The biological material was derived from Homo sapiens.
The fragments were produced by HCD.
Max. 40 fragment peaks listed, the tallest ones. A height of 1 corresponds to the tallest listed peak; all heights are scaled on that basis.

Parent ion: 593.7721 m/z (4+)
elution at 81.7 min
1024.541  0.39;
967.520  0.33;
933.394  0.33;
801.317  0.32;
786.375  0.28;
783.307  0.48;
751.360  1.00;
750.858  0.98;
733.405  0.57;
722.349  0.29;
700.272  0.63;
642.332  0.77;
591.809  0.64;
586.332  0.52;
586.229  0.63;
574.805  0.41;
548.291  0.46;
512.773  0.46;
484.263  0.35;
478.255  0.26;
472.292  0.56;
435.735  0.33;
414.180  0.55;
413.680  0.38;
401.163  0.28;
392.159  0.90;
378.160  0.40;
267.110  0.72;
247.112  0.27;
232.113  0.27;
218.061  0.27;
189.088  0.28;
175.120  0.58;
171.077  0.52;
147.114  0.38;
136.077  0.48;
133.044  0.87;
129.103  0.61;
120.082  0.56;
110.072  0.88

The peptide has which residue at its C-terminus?
Arginine (R).

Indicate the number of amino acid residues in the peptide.
It has 22 residues.

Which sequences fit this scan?
HEFGDNTAGC(+57.02)TSAGPHFNPLSR
Assignment confidence: 0.99

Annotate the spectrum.
m/z 751.360: y14²⁺ M+1
m/z 750.858: y14²⁺
m/z 392.159: b7-H2O²⁺
m/z 110.072: imm(H)
m/z 133.044: imm(C(cam))
m/z 642.332: y12²⁺
m/z 267.110: b2
m/z 591.809: y11²⁺
m/z 700.272: b6
m/z 586.229: b5
m/z 175.120: y1
m/z 733.405: y6
m/z 472.292: y4
m/z 120.082: imm(F)
m/z 414.180: b3
m/z 586.332: y5
m/z 171.077: int(TS-H2O)
m/z 783.307: b7-H2O
m/z 512.773: y9²⁺
m/z 548.291: y10²⁺
m/z 1024.541: y9
m/z 484.263: y8²⁺
m/z 967.520: y8
m/z 435.735: y7²⁺
m/z 801.317: b7
m/z 722.349: y13²⁺
m/z 401.163: b7²⁺
m/z 189.088: int(TS)
m/z 786.375: y15²⁺
m/z 218.061: int(GC(+57.02))

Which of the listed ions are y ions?
y1, y4, y5, y6, y7, y8, y9, y10, y11, y12, y13, y14 and y15.

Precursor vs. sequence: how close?
Expected m/z 593.7673; deviation +8.1 ppm.

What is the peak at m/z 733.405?
The peak at m/z 733.405 comes from y6, that is, the last 6 residues (FNPLSR), charge 1+.